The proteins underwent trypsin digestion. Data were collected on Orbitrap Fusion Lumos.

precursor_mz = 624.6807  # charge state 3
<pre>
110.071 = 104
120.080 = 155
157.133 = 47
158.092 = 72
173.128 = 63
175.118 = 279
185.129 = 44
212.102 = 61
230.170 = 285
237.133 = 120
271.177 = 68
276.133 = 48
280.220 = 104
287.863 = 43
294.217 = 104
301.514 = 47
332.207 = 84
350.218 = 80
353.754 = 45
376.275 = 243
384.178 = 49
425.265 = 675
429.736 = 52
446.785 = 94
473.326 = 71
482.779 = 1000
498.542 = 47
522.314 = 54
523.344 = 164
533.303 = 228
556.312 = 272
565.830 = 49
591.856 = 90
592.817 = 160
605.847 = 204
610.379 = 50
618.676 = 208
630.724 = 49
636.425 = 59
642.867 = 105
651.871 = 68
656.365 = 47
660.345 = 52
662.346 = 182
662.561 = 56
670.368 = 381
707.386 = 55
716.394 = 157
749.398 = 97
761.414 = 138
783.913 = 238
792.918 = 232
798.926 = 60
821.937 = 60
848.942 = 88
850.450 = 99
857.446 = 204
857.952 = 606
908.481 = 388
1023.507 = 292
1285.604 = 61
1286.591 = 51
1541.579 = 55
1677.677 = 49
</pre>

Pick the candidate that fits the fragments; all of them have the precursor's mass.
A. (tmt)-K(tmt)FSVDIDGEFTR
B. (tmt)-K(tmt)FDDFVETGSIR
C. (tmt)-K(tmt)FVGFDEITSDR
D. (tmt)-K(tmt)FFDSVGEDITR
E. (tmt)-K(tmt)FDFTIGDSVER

B; (tmt)-K(tmt)FDDFVETGSIR.

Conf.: secure, 99%
Fragment ions:
| m/z | ion |
|---|---|
| 482.78 | b4++ |
| 425.27 | b3++ |
| 908.48 | y8 |
| 670.37 | b7++ |
| 1023.51 | y9 |
| 230.17 | tag ion |
| 175.12 | y1 |
| 556.31 | b5++ |
| 783.91 | b10-H2O++ |
| 792.92 | b10++ |
| 533.30 | y5 |
| 618.68 | p-H2O+++ |
| 605.85 | b6++ |
| 662.35 | y6 |
| 120.08 | Imm-F |
| 761.41 | y7 |
| 294.22 | b1++ |
| 749.40 | b9++ |
| 158.09 | y1-NH3 |
| 271.18 | y2-NH3 |
| 1285.60 | y11 |